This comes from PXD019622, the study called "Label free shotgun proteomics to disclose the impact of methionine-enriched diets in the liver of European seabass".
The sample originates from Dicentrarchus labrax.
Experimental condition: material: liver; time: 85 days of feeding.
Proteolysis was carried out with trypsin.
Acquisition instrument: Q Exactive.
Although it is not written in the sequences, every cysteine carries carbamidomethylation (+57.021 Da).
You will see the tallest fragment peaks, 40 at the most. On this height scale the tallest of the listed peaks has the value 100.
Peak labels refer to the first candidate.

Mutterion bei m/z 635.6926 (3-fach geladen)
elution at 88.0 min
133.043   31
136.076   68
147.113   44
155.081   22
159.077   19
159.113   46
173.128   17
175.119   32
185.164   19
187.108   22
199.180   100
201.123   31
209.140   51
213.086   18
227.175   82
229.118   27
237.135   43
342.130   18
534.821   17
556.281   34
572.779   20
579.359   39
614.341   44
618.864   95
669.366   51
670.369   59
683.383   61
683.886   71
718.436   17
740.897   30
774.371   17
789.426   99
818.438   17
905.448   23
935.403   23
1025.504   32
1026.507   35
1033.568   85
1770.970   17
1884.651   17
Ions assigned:
  199.180 a2+
  789.426 y14++
  618.864 y11++
  227.175 b2+
  683.886 y12++ isotope
  136.076 imm. Y
  683.383 y12++
  579.359 y5+
  175.119 y1+
  740.897 y13++
  213.086 int(PD)
  342.130 int(PDE)
  718.436 y6-NH3+
  534.821 y9++
Sequences that fit:
* LLTPDEPAGLYRPPLPR	0.99
Modifications: none
Calculated mass: 1904.0520 Da
Explained intensity: 47%
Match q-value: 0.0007
Neutral mass: 1904.056 Da
Order not shown by the fragments: P7-A8, G9-R12, P13-P16